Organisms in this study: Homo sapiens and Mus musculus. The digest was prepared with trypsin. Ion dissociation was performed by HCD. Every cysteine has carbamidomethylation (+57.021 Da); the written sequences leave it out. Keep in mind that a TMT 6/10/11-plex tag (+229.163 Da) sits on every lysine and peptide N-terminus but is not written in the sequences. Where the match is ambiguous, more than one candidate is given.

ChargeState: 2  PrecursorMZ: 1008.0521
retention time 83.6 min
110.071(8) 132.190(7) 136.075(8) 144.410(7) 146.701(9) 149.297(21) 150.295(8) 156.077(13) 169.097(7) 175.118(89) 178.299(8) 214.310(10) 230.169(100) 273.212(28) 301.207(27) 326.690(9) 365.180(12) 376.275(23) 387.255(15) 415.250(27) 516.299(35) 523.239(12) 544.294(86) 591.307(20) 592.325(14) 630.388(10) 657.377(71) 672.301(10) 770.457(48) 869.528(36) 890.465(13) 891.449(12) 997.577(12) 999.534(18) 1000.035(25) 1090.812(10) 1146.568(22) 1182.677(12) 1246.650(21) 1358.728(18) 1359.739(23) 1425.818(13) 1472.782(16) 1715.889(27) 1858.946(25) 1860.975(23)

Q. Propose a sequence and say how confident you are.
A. ANEILVQQGLESLTDR - 99%

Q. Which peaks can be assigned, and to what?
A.
175.12,y1
230.17,tag ion
273.21,a1
301.21,b1
387.26,a2
415.25,b2
516.30,a3
544.29,b3
591.31,y5
657.38,b4
770.46,b5
869.53,b6
890.47,y8
997.58,b7
999.53,precursor-NH3²⁺
1000.04,precursor-NH3²⁺ iso1
1146.57,y10
1182.68,b9
1358.73,y12
1359.74,y12 iso1

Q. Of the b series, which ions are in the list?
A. b1, b2, b3, b4, b5, b6, b7 and b9.